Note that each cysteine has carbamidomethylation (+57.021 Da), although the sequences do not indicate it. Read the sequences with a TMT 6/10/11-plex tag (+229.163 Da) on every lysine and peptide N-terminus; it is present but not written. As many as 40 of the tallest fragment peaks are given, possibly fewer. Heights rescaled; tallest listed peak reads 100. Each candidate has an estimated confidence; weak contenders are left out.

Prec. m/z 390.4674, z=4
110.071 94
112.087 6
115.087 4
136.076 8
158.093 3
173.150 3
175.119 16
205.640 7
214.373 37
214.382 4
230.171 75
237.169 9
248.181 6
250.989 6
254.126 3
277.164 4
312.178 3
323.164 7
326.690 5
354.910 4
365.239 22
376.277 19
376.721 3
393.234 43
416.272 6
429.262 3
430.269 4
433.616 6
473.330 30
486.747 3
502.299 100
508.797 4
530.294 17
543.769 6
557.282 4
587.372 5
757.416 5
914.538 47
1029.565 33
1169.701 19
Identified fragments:
110.071: H immonium
112.087: R-NH3 immonium
136.076: Y immonium
230.171: cleaved tag
237.169: y(2)(2+)
323.164: b(3)(2+)
365.239: a(1)
376.277: y(1)
393.234: b(1)
429.262: y(5)(2+)
473.330: y(2)
486.747: b(6)(2+)
502.299: a(2)
530.294: b(2)
543.769: b(7)(2+)
587.372: y(3)
914.538: y(6)
1029.565: y(7)
Leading candidate: YHDGNRNPK 0.99
PTMs: only the fixed ones; Mass error: -0.8 ppm; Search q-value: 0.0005; From protein: Prolyl 4-hydroxylase subunit alpha-1 (P4HA1, P13674); Organism: Homo sapiens; Order not fixed by the main ion series: N5-R6

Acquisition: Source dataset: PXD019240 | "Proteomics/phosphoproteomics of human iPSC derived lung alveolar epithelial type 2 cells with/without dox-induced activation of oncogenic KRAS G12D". The sample was obtained from Homo sapiens. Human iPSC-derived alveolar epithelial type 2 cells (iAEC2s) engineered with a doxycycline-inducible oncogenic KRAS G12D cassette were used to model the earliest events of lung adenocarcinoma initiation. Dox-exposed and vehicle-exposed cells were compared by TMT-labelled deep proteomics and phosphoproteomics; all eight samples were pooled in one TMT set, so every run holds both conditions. Sample details: strain: iPSC line with NKX2-1 GFP and SFTPC tdTomato reporters; material: iPSC-derived alveolar epithelial type 2 cells; genotype: doxycycline-inducible KRAS G12D in AAVS1; extract: whole proteome; tmt mix: doxycycline vs vehicle. For digestion, trypsin was used. Note that the instrument was Q Exactive HF-X. Multiply charged fragments may be listed at their singly charged m/z, since the data were charge-deconvoluted.